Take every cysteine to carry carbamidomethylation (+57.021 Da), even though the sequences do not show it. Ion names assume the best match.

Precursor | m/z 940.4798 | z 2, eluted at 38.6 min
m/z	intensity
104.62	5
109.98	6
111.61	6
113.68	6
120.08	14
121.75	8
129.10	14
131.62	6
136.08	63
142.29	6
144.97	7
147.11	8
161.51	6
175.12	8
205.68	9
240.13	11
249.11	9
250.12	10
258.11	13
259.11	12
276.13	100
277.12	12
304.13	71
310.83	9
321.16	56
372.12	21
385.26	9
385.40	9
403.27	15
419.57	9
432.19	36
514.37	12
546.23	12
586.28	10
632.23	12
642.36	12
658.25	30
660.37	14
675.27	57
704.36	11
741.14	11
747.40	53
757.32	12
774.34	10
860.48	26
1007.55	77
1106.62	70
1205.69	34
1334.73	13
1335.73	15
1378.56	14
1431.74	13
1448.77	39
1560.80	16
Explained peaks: 120.08 immonium F, 129.10 y1-H2O, 136.08 immonium Y, 147.11 y1, 258.11 internal QE, 276.13 a2, 304.13 b2, 385.26 y3-H2O, 403.27 y3, 432.19 b3, 546.23 b4, 642.36 y5-H2O, 658.25 b5-NH3, 660.37 y5, 675.27 b5, 747.40 y6, 757.32 b6-NH3, 774.34 b6, 860.48 y7, 1007.55 y8, 1106.62 y9, 1205.69 y10, 1334.73 y11, 1335.73 y11 13C, 1431.74 y12-NH3, 1448.77 y12
Putative peptide: [Delta:H(2)C(2)]-NYQNEVVFLSQEQKK (0.85)
Intensity explained: 72%
Bonds covered: 11 of 14
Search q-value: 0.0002
Neutral mass: 1878.945 Da
Stretches of unproven order: N1-Y2, Q11-E12, Q13-K14

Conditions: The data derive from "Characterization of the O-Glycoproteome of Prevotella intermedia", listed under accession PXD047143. The sample material stems from Prevotella intermedia ATCC 25611 = DSM 20706. Sample conditions: strain: ATCC 25611. Digested with trypsin. Measured on Orbitrap Fusion Lumos.